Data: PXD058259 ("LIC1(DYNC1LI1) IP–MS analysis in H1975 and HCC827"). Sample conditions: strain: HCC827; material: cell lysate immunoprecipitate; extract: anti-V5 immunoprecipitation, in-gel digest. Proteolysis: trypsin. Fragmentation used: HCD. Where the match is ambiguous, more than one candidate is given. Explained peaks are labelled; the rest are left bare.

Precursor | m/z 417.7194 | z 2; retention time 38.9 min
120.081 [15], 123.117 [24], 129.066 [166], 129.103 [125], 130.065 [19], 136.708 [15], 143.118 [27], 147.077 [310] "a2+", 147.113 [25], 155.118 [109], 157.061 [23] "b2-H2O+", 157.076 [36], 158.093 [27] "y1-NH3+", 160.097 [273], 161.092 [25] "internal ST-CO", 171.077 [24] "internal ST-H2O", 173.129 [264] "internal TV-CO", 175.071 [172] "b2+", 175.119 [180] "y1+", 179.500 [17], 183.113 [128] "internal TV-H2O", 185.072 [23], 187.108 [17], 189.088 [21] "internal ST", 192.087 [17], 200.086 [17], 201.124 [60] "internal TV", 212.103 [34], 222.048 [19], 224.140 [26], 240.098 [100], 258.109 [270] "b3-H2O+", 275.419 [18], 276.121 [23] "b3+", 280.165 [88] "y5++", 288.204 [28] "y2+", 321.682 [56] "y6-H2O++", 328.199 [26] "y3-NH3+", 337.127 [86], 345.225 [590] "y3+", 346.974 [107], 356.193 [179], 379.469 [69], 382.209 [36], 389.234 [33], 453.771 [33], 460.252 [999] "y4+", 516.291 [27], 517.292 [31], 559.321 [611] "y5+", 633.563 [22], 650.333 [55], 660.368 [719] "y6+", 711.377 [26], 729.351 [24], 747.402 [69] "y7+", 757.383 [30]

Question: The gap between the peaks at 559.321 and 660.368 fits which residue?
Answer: The residue matching the gap of 101.047 is threonine (T), residue mass 101.048.

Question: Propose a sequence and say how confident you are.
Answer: SSTVDGLR 99%

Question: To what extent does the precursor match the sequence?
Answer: We calculate m/z 417.7194, so the error is -0.1 ppm.

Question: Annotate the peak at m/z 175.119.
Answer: m/z 175.119: y1+, the last residue (R), charge 1+.